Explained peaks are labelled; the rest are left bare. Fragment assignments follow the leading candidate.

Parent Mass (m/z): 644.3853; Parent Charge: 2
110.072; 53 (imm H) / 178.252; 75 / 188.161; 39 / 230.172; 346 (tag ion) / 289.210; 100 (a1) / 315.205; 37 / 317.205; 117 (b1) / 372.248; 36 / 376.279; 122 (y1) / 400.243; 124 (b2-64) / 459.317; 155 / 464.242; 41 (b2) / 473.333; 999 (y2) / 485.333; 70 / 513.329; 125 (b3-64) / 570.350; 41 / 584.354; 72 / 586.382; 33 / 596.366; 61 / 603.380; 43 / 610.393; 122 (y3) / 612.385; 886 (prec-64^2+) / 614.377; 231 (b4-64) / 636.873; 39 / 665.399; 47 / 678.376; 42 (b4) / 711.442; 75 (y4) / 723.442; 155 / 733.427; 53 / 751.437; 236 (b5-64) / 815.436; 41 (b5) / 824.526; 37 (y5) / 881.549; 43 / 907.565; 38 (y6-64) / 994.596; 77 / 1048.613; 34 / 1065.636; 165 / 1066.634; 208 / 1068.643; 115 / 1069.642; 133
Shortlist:
#1 (tmt)-SM(ox)ITHPK(tmt) (99%)
PTMs: a TMT 6/10/11-plex tag on the N-terminus, oxidation on M2 and a TMT 6/10/11-plex tag on K7 | Elemental formula: C51[13C]8H100N12[15N]2O15S | Share of listed intensity explained: 68% | Cleavages seen: 6 of 6 | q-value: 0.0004 | From protein: Peptidase M42 family protein (Dhaf_2766, B8FX71) | Position in protein: 251-257 | Species: Desulfitobacterium hafniense | Neutral mass: 1286.756 Da

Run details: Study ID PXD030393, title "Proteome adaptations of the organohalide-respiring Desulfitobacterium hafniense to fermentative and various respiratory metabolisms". Taxonomy: Desulfitobacterium hafniense DCB-2. Conditions of this sample: strain: DCB-2; material: cells; extract: OFF-Gel peptide fraction; fraction: 12. The protein sample was treated with trypsin for digestion. Instrument and fragmentation method: Orbitrap Fusion Lumos, HCD.